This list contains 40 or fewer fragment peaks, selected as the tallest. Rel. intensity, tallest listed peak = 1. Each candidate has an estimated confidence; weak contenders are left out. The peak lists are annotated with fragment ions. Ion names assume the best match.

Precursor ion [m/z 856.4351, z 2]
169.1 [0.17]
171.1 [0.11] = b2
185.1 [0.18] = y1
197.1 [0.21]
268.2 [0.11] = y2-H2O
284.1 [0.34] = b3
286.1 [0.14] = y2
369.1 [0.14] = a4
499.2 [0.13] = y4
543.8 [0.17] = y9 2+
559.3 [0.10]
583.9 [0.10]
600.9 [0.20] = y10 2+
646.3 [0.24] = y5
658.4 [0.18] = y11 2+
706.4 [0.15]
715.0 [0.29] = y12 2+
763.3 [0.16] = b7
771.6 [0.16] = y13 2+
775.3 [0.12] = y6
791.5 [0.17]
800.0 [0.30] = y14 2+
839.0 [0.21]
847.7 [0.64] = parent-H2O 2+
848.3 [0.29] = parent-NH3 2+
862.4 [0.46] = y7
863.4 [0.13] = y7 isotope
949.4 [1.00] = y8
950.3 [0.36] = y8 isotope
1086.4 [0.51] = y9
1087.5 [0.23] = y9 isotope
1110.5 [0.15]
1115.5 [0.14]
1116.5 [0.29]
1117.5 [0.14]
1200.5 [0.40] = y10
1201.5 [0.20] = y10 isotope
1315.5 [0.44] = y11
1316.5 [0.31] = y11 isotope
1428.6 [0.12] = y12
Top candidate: LGLLDNHSSEFNVTR[Label:13C(6)15N(4)] (confidence 0.99)
Elemental formula: C67[13C]6H116N18[15N]4O25
Calculated mass: 1710.8565 Da
Share of listed intensity explained: 82%
Bonds covered: 13 of 14
Protein: Lon protease homolog, mitochondrial (LONP1, P36776)
Residues: 445-459
Organism: Homo sapiens
Precursor neutral mass: 1710.856 Da
Order not fixed by the main ion series: N12-V13

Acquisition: Source organism: Homo sapiens. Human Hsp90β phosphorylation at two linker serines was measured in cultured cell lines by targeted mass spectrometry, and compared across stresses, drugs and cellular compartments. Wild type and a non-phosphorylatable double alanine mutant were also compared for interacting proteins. MS used: Orbitrap Fusion. Fragments were measured at unit resolution, so match them within 0.5 m/z.